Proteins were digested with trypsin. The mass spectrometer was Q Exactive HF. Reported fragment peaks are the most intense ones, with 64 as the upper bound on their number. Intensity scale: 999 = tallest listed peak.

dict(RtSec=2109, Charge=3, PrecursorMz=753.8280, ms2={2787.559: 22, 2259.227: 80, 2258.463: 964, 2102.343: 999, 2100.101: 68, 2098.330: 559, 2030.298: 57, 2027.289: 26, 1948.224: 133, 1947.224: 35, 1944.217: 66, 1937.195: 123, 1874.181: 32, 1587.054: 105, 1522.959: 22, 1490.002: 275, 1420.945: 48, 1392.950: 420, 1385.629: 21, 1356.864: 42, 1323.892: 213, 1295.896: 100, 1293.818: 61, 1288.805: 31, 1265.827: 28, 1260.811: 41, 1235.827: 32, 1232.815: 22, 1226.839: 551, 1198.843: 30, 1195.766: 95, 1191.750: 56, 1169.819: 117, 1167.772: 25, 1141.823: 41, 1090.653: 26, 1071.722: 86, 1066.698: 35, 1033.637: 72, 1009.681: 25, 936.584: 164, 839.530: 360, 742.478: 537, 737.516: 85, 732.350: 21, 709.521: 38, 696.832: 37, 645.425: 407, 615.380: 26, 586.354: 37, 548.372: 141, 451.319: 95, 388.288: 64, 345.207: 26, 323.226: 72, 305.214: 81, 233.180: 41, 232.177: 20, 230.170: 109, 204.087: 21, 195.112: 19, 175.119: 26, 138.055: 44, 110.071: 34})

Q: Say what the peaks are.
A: y(1) +K(+304.21) at 451.319, y(2) +P at 548.372, y(3) +P at 645.425, y(4) +P at 742.478, y(5) +P at 839.530, y(6) +P at 936.584, y(7) +P at 1033.637, y(8) +G at 1090.653, y(9) +K(+304.21) at 1522.959, b(1) +(+304.21)-K(+304.21) at 737.516, b(2) +K(+304.21) at 1169.819, b(3) +G at 1226.839, b(4) +P at 1323.892, b(5) +P at 1420.945, a(1) at 709.521, a(2) at 1141.823, a(3) at 1198.843, a(4) at 1295.896, a(5) at 1392.950, intact tag at 305.214

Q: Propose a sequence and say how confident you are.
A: (+304.21)-K(+304.21)K(+304.21)GPPPPPPK(+304.21)
Match probability: 0.99

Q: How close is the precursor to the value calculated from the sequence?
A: Theoretical m/z = 753.8280, thus error = 0.0 ppm.

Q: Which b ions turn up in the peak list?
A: b1, b2, b3, b4 and b5.

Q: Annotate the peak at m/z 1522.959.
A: Ion y(9) is the peak at m/z 1522.959: the last 9 residues (KGPPPPPPK), charge 1+.

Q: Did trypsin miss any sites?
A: n = 2; after K1 and K2.